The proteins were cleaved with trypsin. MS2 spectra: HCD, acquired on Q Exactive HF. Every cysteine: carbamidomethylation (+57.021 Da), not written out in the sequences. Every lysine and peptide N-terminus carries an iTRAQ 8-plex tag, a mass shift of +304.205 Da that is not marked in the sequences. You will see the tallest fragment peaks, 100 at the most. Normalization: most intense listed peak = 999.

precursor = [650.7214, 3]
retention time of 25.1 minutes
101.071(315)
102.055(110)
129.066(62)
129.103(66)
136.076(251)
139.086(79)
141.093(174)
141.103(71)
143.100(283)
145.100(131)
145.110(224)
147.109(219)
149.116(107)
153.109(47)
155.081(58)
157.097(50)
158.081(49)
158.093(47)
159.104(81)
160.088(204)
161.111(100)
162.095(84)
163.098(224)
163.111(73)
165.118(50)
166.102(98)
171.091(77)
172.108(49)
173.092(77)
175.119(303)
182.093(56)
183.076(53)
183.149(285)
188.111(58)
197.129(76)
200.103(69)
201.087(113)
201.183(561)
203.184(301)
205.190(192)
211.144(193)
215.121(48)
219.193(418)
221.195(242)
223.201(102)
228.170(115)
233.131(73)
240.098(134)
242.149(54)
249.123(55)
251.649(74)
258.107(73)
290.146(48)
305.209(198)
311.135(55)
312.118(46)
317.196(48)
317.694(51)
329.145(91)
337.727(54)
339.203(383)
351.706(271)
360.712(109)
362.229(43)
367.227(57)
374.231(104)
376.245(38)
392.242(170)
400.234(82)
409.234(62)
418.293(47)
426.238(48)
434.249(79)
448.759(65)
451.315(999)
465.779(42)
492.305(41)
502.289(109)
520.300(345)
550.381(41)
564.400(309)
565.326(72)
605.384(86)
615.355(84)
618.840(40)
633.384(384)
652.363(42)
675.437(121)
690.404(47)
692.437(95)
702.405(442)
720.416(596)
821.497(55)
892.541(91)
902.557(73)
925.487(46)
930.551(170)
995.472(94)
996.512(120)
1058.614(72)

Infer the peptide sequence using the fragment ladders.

For precursor m/z 650.7214 and charge 3+: neutral mass 1949.142 Da.

y ladder, read from the C-terminal end, beginning with water plus a proton (19.018):
y1 451.315: +432.297 = K(+304.21)
y2 564.400: +113.085 = L/I
y4 821.497: +257.097 = a gap that could be A + W, or C(+57.02) + P, or E + Q
y5 892.541: +71.044 = A
From the end of the y ladder to the whole peptide (MH+): 1057.61 = an unread stretch

From the N-terminus, the b series, with one proton (1.007) as its origin:
b1 392.242: +391.235 = S with the terminal +304.21
b2 520.300: +128.058 = Q
b3 633.384: +113.084 = L/I
b4 720.416: +87.032 = S
b6 930.551: +210.135 = a gap that could be L/I + P
b7 1058.614: +128.063 = Q

From these steps alone: SQLS[gap 210.135]QA[gap 257.097]LK. Read L as L or I.

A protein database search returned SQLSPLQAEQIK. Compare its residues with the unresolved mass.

PL weighs 210.137, for the gap of 210.135.
EQ weighs 257.101, for the gap of 257.097.
Its calculated mass is 1949.141 Da, and the precursor gives 1949.142.

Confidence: high, 99%
Ion assignments:
- y1, 451.315
- b4, 720.416
- b4-H2O, 702.405
- b3, 633.384
- internal PLQ, 339.203
- b2, 520.300
- imm Q, 101.071
- y2, 564.400
- tag ion, 305.209
- b1, 392.242
- b6, 930.551
- y3-NH3, 675.437
- imm E, 102.055
- b2-H2O, 502.289
- y5, 892.541
- internal QAE, 329.145
- a3, 605.384
- a6, 902.557
- b7, 1058.614
- internal QAE-H2O, 311.135
- y4, 821.497
- a2, 492.305